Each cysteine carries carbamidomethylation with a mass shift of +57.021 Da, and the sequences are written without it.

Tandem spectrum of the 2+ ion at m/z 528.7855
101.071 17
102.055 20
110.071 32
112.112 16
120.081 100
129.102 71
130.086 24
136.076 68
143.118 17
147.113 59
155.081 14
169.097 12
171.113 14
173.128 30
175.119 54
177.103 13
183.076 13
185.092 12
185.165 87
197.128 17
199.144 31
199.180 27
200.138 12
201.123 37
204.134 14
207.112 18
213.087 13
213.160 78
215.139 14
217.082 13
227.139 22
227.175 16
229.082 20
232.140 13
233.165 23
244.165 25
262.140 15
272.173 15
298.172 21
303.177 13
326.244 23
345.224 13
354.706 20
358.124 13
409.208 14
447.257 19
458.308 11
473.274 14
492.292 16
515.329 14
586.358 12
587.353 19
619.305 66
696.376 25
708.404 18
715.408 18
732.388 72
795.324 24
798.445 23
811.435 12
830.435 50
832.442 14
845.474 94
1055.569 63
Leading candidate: [+26.0157]-LSDQEILGR (prob. 30%)
Neutral mass: 1055.556 Da
Peaks accounted for:
Imm-Q: 101.07
Imm-E: 102.06
a1: 112.11
y1: 175.12
a2: 199.14
b2: 227.14
y2: 232.14
y3: 345.22
y4: 458.31
y5: 587.35
y6: 715.41
y7: 830.44

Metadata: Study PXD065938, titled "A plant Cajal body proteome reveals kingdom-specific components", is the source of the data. Material from Nicotiana benthamiana was analysed. Sample details: material: leaf nuclear fractions and isolated Cajal bodies; extract: fluorescence-activated sorted nuclei and particles, crosslink reversed; method: label-free, Orbitrap Exploris 480, top20 HCD; pooled peak list. For digestion, trypsin was used. Fragments with a clear isotope pattern were recalculated as singly charged ions.